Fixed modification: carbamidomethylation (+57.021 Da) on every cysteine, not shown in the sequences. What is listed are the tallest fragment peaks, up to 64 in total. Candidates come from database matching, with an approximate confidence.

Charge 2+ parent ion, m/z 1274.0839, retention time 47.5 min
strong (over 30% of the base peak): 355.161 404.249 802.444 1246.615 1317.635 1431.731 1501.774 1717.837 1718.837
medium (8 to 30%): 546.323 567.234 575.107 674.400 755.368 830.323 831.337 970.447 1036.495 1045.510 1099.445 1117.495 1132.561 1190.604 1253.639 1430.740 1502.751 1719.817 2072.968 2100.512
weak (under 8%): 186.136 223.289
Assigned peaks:
- 404.249: y4
- 546.323: y6 +AA
- 802.444: y9 +GAQ
- 1045.510: y12 +AGD
- 1132.561: y13 +S
- 1246.615: y15 +GG
- 1317.635: y16 +A
- 1430.740: y17 +L
- 1501.774: y18 +A
- 1717.837: y20 +SE
- 1036.495: y23++ +PEQ
- 830.323: b7
- 1099.445: b10-H2O
- 355.161: internal PEQ
- 1718.837: y20 isotope
Leading candidate: N[Deamidated]TVCPEQSEALAGGSAGDGAQAAGVTK (prob. 55%); else NTVCPEQ[Deamidated]SEALAGGSAGDGAQAAGVTK (prob. 30%)
Protein: Zinc finger protein 687 (ZNF687, Q8N1G0); Position in protein: 88-114; Species: Homo sapiens; Precursor neutral mass: 2546.153 Da

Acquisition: The biological source of the sample is Homo sapiens. Recorded for this sample: strain: U2OS; treatment: hydroxyurea; time: 24 h; extract: His10-SUMO-2 conjugate purification (denaturing). Enzymatic digestion was performed using trypsin. The data were collected using HCD fragmentation.